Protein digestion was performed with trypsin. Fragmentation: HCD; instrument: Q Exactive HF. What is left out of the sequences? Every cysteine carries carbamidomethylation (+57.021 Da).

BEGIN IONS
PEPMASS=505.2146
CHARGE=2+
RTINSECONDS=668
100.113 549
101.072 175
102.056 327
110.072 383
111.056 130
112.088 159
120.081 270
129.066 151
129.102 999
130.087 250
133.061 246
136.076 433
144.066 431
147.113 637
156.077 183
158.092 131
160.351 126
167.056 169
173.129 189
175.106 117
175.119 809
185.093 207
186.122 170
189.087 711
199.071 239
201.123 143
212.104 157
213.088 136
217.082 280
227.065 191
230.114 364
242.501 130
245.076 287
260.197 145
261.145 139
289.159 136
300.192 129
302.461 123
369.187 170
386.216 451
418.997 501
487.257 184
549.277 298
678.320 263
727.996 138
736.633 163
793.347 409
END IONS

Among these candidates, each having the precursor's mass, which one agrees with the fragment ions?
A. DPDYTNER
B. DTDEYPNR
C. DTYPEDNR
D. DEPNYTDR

Choice B (DTDEYPNR).

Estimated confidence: 99%
Labelled peaks: y1 175.119, a2 189.087, y3 386.216, imm. Y 136.076, y6 793.347, imm. E 102.056, y4 549.277, b2 217.082, y5 678.320, b2-18 199.071, y3-17 369.187, imm. R-17 112.088, y2 289.159, y1-17 158.092